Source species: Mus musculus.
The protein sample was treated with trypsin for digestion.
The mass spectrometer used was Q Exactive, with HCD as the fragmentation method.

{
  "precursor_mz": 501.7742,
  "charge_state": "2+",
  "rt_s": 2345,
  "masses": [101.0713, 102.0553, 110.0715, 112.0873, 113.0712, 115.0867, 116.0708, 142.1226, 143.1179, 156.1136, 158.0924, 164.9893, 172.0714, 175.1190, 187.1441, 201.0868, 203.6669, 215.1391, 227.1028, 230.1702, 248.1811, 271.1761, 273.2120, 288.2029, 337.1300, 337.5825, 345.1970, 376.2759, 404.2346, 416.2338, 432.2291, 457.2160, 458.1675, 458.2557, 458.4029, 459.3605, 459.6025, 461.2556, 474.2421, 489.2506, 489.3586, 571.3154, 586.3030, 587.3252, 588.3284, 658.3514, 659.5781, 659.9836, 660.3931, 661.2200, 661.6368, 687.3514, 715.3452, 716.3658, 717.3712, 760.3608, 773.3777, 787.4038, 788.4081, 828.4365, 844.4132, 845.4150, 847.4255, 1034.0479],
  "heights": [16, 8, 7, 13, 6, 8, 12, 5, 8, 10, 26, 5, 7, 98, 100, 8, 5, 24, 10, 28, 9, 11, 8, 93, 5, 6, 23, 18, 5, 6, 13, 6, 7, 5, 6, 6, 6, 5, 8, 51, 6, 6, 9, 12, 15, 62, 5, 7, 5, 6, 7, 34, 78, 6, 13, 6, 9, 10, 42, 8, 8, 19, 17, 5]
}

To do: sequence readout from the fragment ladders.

The 2+ precursor at m/z 501.7742 corresponds to a neutral mass of 1001.534 Da.

y ions read from the C-terminal end; the starting point is water plus a proton (19.018):
y1 175.1190: +156.1012 = R
y2 288.2029: +113.0839 = L/I
y? 571.3154: +283.1125 = a gap that could be P + W
y? 658.3514: +87.0360 = S
Interval from the last y ion to the full peptide (MH+): 344.19 = D with the terminal +229.16

Here is the b series, read from the N-terminus and starting from a proton (1.007):
b1 345.1970: +344.1897 = D with the terminal +229.16
b2 432.2291: +87.0321 = S
b3 489.2506: +57.0215 = G
b4 586.3030: +97.0524 = P
b5 715.3452: +129.0422 = E
b6 828.4365: +113.0913 = L/I
Gap from the last b ion to MH+ - H2O: 156.09 = R

The peptide [+229.1629]-DSGPELR is the match, with a theoretical mass of 1001.534 Da. The ladders do not distinguish L from I.

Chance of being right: 99%
Assignments:
102.0553	imm E
112.0873	imm R-NH3
158.0924	y1-NH3
175.1190	y1
227.1028	internal PE
230.1702	intact tag
271.1761	y2-NH3
288.2029	y2
345.1970	b1
404.2346	a2
432.2291	b2
461.2556	a3
489.2506	b3
571.3154	y5
586.3030	b4
658.3514	y6
687.3514	a5
715.3452	b5
828.4365	b6